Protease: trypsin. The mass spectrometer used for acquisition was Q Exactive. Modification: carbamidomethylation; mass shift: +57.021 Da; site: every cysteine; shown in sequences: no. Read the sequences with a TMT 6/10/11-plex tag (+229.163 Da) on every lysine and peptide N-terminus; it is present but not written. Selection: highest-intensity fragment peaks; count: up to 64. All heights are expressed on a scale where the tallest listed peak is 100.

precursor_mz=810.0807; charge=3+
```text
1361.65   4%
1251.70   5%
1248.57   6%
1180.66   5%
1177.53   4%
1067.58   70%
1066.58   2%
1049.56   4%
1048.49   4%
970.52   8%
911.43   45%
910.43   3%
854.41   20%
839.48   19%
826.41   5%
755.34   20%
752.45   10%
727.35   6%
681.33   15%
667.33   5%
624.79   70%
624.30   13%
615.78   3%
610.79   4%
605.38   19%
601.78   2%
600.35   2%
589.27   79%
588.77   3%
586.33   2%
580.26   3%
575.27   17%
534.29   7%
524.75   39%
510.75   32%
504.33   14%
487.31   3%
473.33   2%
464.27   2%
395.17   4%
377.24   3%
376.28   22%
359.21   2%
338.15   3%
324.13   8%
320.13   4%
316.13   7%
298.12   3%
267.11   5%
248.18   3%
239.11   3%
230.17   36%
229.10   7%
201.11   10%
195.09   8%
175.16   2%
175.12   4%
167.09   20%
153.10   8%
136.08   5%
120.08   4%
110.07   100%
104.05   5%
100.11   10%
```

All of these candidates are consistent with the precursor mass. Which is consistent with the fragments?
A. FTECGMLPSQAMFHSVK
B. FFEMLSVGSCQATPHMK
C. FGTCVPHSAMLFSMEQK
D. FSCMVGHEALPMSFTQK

(D)
A count of matched b and y ions gives 2 for A, 2 for B, 3 for C and 24 for D.

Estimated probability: 0.99
Peaks accounted for: y1 376.28, y2 504.33, y3 605.38, y4 752.45, y5 839.48, y6 970.52, y7 1067.58, y7++ 534.29, y8 1180.66, y9 1251.70, b1 377.24, b2 464.27, b3 624.30, b4 755.34, b5 854.41, b6 911.43, b7 1048.49, b7++ 524.75, b8 1177.53, b8++ 589.27, b9 1248.57, b9++ 624.79, b10 1361.65, b10++ 681.33, y2-NH3 487.31, y7-H2O 1049.56, b8-H2O++ 580.26, b9-H2O++ 615.78, a4 727.35, a5 826.41, internal GH-CO 167.09, internal GH 195.09, internal PM-CO 201.11, internal PM 229.10, internal HE-CO 239.11, internal HE 267.11, internal PMS-H2O 298.12, internal PMS 316.13, internal HEA-H2O 320.13, internal GHE 324.13, internal HEA 338.15, internal GHEA 395.17, imm M 104.05, imm H 110.07, imm F 120.08, tag ion 230.17